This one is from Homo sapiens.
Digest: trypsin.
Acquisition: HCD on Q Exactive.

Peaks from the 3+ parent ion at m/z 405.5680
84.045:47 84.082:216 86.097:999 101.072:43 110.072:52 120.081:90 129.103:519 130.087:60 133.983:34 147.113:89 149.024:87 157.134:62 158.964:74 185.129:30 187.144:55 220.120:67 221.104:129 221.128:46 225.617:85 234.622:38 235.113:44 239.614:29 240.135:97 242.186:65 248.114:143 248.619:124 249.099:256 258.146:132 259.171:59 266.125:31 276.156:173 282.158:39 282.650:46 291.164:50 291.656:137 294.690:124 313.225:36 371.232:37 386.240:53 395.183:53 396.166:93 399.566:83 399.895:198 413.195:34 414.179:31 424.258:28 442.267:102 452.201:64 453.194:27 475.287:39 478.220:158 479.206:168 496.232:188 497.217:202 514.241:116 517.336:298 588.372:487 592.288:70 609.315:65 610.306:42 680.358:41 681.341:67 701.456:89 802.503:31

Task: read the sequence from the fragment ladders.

Precursor neutral mass is 1213.682 Da (m/z 405.5680, charge state 3+).

With water plus a proton (19.018) as the starting point, the y ladder from the C-terminus reads:
y1 147.113: +128.095 = K
y2 276.156: +129.043 = E
y4 517.336: +241.180 = a gap that could be K + L/I
y5 588.372: +71.036 = A
y6 701.456: +113.084 = L/I
y7 802.503: +101.047 = T
MH+ - last y ion: 412.19 = a gap (residues unknown)

b series, read from the N-terminus, beginning at a proton (1.007):
b2 266.125: +265.118 = a gap that could be H + Q
b3 413.195: +147.070 = F
b4 514.241: +101.046 = T

Reading, N- to C-terminus: [265.118 Da]FTLA[241.180 Da]EK (unresolved stretches are given as masses). L stands for leucine or isoleucine, which have the same mass.

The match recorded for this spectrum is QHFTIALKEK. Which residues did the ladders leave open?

- QH: calculated 265.117, observed 265.118
- LK: calculated 241.179, observed 241.180
The whole peptide comes to 1213.682 Da, against 1213.682 measured.

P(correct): 0.99
Marked peaks:
y1	147.113
y2	276.156
y4	517.336
y4 2+	259.171
y5	588.372
y5 2+	294.690
y6	701.456
y7	802.503
y8 2+	475.287
b2	266.125
b3	413.195
b4	514.241
y1-H2O	129.103
y1-NH3	130.087
y2-H2O	258.146
y3-H2O	386.240
b2-H2O	248.114
b2-NH3	249.099
b3-H2O	395.183
b3-NH3	396.166
b4-H2O	496.232
b4-NH3	497.217
b4-H2O 2+	248.619
b5-H2O	609.315
b5-NH3	610.306
b6-H2O	680.358
b6-NH3	681.341
a1	101.072
precursor-H2O 3+	399.566
precursor-NH3 3+	399.895
internal IA-CO	157.134
internal IA	185.129
internal LK	242.186
internal ALK	313.225
internal LKE	371.232
internal ALKE	442.267
immonium E-H2O	84.045
immonium K-NH3	84.082
immonium L/I	86.097
immonium H	110.072
immonium F	120.081